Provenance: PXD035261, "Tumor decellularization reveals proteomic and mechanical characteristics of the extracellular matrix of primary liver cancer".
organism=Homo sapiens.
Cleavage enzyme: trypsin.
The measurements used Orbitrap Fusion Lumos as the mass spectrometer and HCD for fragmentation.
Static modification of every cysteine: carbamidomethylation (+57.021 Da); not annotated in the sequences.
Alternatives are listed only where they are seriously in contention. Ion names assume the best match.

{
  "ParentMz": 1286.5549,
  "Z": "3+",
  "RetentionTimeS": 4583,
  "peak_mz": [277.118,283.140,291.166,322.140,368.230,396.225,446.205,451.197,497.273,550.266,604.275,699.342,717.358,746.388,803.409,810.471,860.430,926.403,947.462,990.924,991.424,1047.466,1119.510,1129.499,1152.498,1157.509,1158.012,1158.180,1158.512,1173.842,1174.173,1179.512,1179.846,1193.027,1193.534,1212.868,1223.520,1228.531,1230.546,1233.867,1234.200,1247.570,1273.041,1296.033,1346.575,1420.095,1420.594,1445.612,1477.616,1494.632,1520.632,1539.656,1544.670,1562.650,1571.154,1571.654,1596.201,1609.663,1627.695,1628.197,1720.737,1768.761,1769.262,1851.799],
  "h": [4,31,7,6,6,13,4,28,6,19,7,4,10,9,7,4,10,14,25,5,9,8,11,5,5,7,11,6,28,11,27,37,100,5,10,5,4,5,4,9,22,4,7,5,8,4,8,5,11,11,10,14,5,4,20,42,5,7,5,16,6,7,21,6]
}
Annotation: 291.166 y3 +SGK, 451.197 y4 +C, 550.266 y5 +V, 746.388 y7 +PV, 803.409 y8 +G, 860.430 y9 +G, 947.462 y10 +S, 1119.510 y12 +GD, 1247.570 y13 +Q, 1494.632 y15 +SC, 1609.663 y16 +D, 1851.799 y19 +GGK, 926.403 y19(2+), 990.924 y20(2+) +E, 1047.466 y21(2+) +L, 1157.509 y23(2+) +GY, 1193.027 y24(2+) +A, 1273.041 y25(2+) +C, 1346.575 y26(2+) +F, 1420.095 y27(2+) +M[+15.9949], 1520.632 y29(2+) +SN, 1571.154 y30(2+) +T, 1627.695 y31(2+) +I, 1768.761 y34(2+) +PGQ, 1179.512 y34(3+), 1233.867 y35(3+) +Y, 322.140 b3 +SAY, 604.275 b6 +PGQ, 717.358 b7 +I, 1230.546 y13-NH3, 1477.616 y15-NH3, 1720.737 y17-NH3, 1562.650 y30-NH3(2+), 699.342 b7-H2O, 283.140 int(PGQ), 396.225 int(PGQI), 446.205 int(YPGQ), 497.273 int(PGQIT), 991.424 y20(2+) M+1, 1158.012 y23(2+) M+1, 1158.512 y23(2+) M+2, 1179.846 y34(3+) M+1, 1193.534 y24(2+) M+1, 1234.200 y35(3+) M+1, 1420.594 y27(2+) M+1, 1571.654 y30(2+) M+1, 1628.197 y31(2+) M+1, 1769.262 y34(2+) M+1
Possible identities: {"SAYPGQITSNM[+15.9949]FCAGYLEGGKDSCQGDSGGPVVCSGK": 0.99}
Modifications: oxidation on M11; Error: -0.2 ppm; Explained intensity: 85%; Cleavages seen: 24 of 36; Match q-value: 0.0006; Source protein: Serine protease 1 (PRSS1, P00760); Species: Bos taurus; Observed mass: 3856.643 Da; Order not shown by the fragments: S1-A2, P4-Q6, S9-N10, G15-Y16, G19-K21, S23-C24, G26-D27, P31-V32, S35-K37